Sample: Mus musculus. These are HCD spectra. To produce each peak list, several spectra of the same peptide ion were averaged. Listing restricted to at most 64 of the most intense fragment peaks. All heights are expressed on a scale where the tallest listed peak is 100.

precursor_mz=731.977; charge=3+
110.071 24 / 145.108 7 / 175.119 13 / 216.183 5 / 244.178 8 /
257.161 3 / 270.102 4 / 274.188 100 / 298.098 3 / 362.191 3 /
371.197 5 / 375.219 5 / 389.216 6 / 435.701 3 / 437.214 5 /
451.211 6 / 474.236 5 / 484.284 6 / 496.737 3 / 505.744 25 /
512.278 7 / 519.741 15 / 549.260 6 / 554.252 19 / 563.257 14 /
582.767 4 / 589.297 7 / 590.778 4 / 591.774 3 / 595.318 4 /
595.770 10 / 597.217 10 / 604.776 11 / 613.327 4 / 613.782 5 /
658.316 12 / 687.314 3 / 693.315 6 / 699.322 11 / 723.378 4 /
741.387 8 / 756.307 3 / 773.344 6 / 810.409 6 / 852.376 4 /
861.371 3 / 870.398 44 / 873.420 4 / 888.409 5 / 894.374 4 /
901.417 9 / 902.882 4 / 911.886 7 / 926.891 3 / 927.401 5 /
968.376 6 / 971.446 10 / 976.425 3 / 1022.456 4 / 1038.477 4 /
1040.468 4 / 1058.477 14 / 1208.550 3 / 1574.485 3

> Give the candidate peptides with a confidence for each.
(itraq4)-VMHTQC(cam)HSTPDS(ph)AEDVR (secure, 99%)

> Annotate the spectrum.
175.119 [y1], 274.188 [y2], 389.216 [y3], 589.297 [y5], 968.376 [y8], 244.178 [b1], 375.219 [b2], 512.278 [b3], 613.327 [b4], 741.387 [b5], 371.197 [b5²⁺], 901.417 [b6], 451.211 [b6²⁺], 1038.477 [b7], 519.741 [b7²⁺], 563.257 [b8²⁺], 613.782 [b9²⁺], 257.161 [y2-NH3], 658.316 [y6-H3PO4], 773.344 [y7-H3PO4], 870.398 [y8-H3PO4], 435.701 [y8-H3PO4²⁺], 971.446 [y9-H3PO4], 1058.477 [y10-H3PO4], 861.371 [y15-H3PO4²⁺], 926.891 [y16-H3PO4²⁺], 595.318 [b4-H2O], 723.378 [b5-H2O], 362.191 [b5-H2O²⁺], 554.252 [b8-H2O²⁺], 1208.550 [b9-H2O], 604.776 [b9-H2O²⁺], 911.886 [b15-H3PO4²⁺], 216.183 [a1], 484.284 [a3], 873.420 [a6], 699.322 [precursor-H3PO4³⁺], 270.102 [int C(cam)H-CO], 298.098 [int C(cam)H], 110.071 [imm. H], 145.108 [intact tag], 927.401 [y16-H3PO4²⁺+i]

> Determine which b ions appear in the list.
b1, b2, b3, b4, b5, b6, b7, b8 and b9.

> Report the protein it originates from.
Alpha-2-HS-glycoprotein (Ahsg, P29699), residues 127 to 143.